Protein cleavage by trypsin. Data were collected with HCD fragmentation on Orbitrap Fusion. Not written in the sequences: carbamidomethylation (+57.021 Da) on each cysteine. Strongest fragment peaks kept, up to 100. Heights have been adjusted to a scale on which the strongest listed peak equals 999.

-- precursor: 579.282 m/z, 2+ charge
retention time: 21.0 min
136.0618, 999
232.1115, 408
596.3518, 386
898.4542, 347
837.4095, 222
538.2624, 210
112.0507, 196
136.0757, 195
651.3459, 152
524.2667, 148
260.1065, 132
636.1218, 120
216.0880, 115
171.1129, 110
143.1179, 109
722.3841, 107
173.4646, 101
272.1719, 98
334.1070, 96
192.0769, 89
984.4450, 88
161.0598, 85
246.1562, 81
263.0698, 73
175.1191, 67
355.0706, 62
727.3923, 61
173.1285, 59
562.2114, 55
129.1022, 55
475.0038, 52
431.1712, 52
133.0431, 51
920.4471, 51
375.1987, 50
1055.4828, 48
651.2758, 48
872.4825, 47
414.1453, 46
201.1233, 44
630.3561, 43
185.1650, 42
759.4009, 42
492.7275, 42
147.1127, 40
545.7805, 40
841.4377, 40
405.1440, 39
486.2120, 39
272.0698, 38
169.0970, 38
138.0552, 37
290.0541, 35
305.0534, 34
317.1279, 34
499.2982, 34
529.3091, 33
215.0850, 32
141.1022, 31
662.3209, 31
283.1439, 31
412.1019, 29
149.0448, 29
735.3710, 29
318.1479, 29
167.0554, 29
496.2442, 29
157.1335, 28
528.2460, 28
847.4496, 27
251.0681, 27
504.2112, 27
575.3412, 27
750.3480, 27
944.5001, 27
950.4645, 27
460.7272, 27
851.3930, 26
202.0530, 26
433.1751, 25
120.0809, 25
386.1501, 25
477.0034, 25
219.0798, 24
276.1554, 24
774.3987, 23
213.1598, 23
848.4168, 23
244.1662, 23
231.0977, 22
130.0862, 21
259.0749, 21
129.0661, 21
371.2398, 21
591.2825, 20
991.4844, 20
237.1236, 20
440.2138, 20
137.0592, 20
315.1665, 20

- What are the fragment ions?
  a1 at 133.0431 | y1 at 175.1191 | a2 at 232.1115 | b2 at 260.1065 | y2 at 272.1719 | b3 at 317.1279 | y3 at 371.2398 | b4-NH3 at 414.1453 | b4 at 431.1712 | y5 at 499.2982 | b5 at 562.2114 | y6 at 596.3518 | y7 at 727.3923 | y8 at 841.4377 | y9 at 898.4542

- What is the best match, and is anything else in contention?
  CVGNMPGAVPR
Conf.: firm, 99%
Alternatives: -